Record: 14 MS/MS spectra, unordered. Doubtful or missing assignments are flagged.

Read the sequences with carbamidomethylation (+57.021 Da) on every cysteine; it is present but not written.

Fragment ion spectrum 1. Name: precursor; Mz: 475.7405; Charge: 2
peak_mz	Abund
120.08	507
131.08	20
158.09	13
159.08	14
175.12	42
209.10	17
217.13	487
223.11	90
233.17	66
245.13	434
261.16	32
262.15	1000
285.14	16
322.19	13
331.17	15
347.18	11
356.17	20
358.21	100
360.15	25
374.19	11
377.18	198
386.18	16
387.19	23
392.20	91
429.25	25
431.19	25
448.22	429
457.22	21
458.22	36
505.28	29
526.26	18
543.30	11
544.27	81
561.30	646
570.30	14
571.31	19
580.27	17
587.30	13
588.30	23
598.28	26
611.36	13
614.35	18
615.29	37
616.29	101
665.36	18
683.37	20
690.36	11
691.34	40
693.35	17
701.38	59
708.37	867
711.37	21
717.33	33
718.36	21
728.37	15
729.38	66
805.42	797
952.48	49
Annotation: no assignments
Rank 1: not identified
Precursor neutral mass: 949.466 Da

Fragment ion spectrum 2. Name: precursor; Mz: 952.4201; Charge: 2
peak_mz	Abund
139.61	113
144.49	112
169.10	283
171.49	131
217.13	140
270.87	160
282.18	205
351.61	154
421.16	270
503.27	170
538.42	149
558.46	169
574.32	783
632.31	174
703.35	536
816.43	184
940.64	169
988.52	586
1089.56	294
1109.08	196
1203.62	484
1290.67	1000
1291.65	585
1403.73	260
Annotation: no assignments
Rank 1: no reliable match
Precursor neutral mass: 1902.826 Da

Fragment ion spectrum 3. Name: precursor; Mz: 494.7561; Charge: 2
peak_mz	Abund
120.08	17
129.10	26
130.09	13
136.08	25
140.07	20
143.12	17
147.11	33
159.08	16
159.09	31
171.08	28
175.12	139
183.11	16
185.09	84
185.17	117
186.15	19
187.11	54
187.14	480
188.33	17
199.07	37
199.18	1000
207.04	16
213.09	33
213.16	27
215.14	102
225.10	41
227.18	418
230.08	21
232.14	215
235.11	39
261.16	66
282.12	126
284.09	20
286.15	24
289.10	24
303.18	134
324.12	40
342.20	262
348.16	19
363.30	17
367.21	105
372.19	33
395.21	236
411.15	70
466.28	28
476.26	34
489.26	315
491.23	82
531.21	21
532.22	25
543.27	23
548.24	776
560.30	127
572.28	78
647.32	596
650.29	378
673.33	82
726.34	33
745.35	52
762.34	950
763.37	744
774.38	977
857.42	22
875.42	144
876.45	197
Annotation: 175.12 = y(1) +R; 232.14 = y(2) +G; 491.23 = y(5) +SGD; 548.24 = y(6) +G; 647.32 = y(7) +V; 762.34 = y(8) +D; 875.42 = y(9) +L; 227.18 = b(2) +LL; 342.20 = b(3) +D; 857.42 = y(9)-H2O; 199.18 = a(2); 230.08 = GDG internal
Rank 1: LLDVGSGDGR
Conf.: 98%
Calculated monoisotopic mass: 987.4985 Da | Mass error: -0.9 ppm | Precursor neutral mass: 987.498 Da | Order taken from the database: S6-D8

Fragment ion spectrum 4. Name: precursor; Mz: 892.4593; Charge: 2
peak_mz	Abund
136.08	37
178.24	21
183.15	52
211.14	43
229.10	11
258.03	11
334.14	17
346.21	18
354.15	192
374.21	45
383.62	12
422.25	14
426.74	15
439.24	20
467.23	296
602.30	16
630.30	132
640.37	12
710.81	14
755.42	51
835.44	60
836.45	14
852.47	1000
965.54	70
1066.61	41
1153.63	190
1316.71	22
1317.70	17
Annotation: no assignments
Rank 1: unidentified
Precursor neutral mass: 1782.904 Da

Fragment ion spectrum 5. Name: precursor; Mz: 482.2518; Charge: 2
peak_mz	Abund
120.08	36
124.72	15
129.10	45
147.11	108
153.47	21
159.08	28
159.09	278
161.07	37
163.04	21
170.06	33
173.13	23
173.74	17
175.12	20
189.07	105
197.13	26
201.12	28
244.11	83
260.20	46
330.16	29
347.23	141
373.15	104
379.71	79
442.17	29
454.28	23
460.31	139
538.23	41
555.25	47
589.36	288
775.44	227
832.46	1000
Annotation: 147.11 = y(1) +K; 260.20 = y(2) +I; 347.23 = y(3) +S; 460.31 = y(4) +L; 589.36 = y(5) +E; 775.44 = y(6) +W; 832.46 = y(7) +G; 189.07 = b(2) +MG; 129.10 = y(1)-H2O; 379.71 = y(6)-NH3++; 161.07 = a(2); 173.13 = LS-CO internal; 201.12 = LS internal; 244.11 = GW internal; 330.16 = ELS internal; 373.15 = GWE internal; 159.09 = imm W
Rank 1: MGWELSIK
Conf.: 95%
Calculated monoisotopic mass: 962.4895 Da | Mass error: -0.5 ppm | Protein's organism: Trichoplusia ni | Precursor neutral mass: 962.489 Da | Order taken from the database: none

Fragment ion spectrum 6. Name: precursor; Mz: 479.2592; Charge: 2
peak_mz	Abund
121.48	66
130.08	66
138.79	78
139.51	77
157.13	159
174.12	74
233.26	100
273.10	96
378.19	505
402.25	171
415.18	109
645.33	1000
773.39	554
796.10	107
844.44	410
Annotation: 402.25 = y(3) +QVR; 645.33 = y(6) +GAD; 773.39 = y(7) +Q; 844.44 = y(8) +A; 378.19 = y(7)-H2O++; 157.13 = a(2)
Rank 1: LAQGADQVR
Conf.: 90%
Calculated monoisotopic mass: 956.5039 Da | Mass error: -0.1 ppm | Protein's organism: Trichoplusia ni | Precursor neutral mass: 956.504 Da | Order taken from the database: G4-D6, Q7-R9

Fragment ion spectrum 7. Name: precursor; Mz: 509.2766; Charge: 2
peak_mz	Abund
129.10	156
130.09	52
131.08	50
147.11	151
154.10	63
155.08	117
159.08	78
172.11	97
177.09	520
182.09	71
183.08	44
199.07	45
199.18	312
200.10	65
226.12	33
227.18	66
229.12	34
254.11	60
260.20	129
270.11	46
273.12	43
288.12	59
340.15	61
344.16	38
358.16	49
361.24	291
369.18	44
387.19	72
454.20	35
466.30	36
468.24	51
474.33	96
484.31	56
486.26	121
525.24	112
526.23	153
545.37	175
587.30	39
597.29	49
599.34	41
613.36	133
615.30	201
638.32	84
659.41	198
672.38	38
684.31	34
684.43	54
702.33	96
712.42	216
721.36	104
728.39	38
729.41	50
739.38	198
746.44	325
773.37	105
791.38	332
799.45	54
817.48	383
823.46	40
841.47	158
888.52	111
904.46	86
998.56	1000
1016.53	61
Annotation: 177.09 = y(2) +SA; 791.38 = y(7); 904.46 = y(8) +I; 227.18 = b(2) +LI; 484.31 = b(4) +KE; 613.36 = b(5) +E; 712.42 = b(6) +V; 841.47 = b(7) +E; 159.08 = y(2)-H2O; 288.12 = y(3)-H2O; 387.19 = y(4)-H2O; 773.37 = y(7)-H2O; 466.30 = b(4)-H2O; 823.46 = b(7)-H2O; 199.18 = a(2); 684.43 = a(6); 340.15 = EEV-H2O internal; 358.16 = EEV internal; 486.26 = KEEV internal
Rank 1: LIKEEVESA
Conf.: 95%
Calculated monoisotopic mass: 1016.5390 Da | Mass error: -0.3 ppm | Precursor neutral mass: 1016.539 Da | Order taken from the database: K3-E4, S8-A9

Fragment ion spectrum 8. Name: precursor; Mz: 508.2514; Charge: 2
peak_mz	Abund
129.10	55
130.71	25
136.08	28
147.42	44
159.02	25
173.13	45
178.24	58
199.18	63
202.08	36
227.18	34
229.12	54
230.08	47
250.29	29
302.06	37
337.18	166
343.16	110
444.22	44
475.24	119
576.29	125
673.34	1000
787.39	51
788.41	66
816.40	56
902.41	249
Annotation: no assignments
Rank 1: unidentified
Precursor neutral mass: 1014.488 Da

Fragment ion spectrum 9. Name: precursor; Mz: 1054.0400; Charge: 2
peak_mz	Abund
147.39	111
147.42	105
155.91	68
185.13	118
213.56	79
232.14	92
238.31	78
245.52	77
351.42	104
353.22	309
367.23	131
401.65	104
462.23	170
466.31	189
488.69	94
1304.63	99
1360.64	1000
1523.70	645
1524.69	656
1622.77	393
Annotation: no assignments
Rank 1: unknown
Precursor neutral mass: 2106.065 Da

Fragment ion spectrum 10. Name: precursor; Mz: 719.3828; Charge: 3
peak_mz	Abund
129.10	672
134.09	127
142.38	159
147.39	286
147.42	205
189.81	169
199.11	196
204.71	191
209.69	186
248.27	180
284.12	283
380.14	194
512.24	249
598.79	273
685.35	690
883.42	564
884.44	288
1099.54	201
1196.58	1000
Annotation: no assignments
Rank 1: not identified
Precursor neutral mass: 2155.127 Da

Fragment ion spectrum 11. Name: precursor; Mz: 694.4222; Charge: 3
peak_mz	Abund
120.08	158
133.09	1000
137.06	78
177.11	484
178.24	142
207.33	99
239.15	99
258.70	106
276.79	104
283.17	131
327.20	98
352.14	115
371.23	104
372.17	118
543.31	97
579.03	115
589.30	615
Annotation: no assignments
Rank 1: no peptide assigned
Precursor neutral mass: 2080.245 Da

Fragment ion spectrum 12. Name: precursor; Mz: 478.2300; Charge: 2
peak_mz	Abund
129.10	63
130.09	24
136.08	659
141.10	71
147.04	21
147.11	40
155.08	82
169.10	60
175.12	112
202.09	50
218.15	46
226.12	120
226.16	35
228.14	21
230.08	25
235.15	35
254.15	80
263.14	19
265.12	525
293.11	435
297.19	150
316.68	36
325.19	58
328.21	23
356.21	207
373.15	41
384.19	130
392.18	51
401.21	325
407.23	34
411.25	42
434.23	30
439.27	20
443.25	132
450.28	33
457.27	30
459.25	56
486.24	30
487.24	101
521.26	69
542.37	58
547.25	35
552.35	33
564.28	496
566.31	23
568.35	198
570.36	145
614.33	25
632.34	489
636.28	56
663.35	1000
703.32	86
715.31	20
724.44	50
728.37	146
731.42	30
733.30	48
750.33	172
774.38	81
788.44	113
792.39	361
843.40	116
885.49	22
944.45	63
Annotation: 175.12 = y(1) +R; 401.21 = y(3) +PE; 564.28 = y(4) +Y; 663.35 = y(5) +V; 792.39 = y(6) +E; 293.11 = b(2) +YE; 392.18 = b(3) +V; 384.19 = y(3)-NH3; 547.25 = y(4)-NH3; 774.38 = y(6)-H2O; 265.12 = a(2); 235.15 = VY-CO internal; 263.14 = VY internal; 136.08 = imm Y
Rank 1: YEVYPER
Conf.: 85%
Calculated monoisotopic mass: 954.4447 Da | Mass error: +0.8 ppm | Protein's organism: Trichoplusia ni | Precursor neutral mass: 954.445 Da | Order taken from the database: P5-E6

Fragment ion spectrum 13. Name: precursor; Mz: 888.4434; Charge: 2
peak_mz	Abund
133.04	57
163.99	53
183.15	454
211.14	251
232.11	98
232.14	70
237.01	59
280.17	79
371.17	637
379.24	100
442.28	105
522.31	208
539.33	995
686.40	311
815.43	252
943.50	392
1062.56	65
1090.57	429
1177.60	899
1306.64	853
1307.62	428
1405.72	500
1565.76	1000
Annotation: no assignments
Rank 1: no confident match
Precursor neutral mass: 1774.872 Da

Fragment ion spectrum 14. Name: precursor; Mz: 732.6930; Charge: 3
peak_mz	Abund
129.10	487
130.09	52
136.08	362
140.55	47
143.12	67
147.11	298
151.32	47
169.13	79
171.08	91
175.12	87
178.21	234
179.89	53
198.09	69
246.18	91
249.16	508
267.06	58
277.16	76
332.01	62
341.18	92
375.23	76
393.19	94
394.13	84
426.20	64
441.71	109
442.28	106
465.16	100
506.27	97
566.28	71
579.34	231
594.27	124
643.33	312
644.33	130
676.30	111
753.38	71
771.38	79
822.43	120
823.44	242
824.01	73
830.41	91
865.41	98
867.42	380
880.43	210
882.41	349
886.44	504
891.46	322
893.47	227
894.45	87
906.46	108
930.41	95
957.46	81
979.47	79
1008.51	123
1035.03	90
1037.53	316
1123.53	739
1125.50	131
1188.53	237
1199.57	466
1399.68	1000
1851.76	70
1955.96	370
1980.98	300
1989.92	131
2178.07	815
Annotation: 147.11 = y(1) +K; 246.18 = y(2) +V; 375.23 = y(3) +E; 753.38 = y(6) +NYT; 867.42 = y(7) +N; 1037.53 = y(9) +GI; 1980.98 = y(18); 129.10 = y(1)-H2O; 130.09 = y(1)-NH3; 198.09 = b(2)-H2O; 426.20 = b(5)-NH3; 882.41 = b(9)-NH3; 441.71 = b(9)-NH3++; 979.47 = b(10)-NH3; 136.08 = imm Y
Rank 1: QSGIGRENGPYGINNYTEVK
Conf.: 90%
Calculated monoisotopic mass: 2195.0607 Da | Mass error: -1.6 ppm | Precursor neutral mass: 2195.057 Da | Order taken from the database: Q1-S2, G3-Y11, G12-I13, N15-T17

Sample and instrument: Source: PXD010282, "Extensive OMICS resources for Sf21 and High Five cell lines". The study's record names Spodoptera frugiperda and Trichoplusia ni. The peptides result from digestion with trypsin. The peak lists were processed by MaxQuant, which moves fragments of known charge to their 1+ m/z.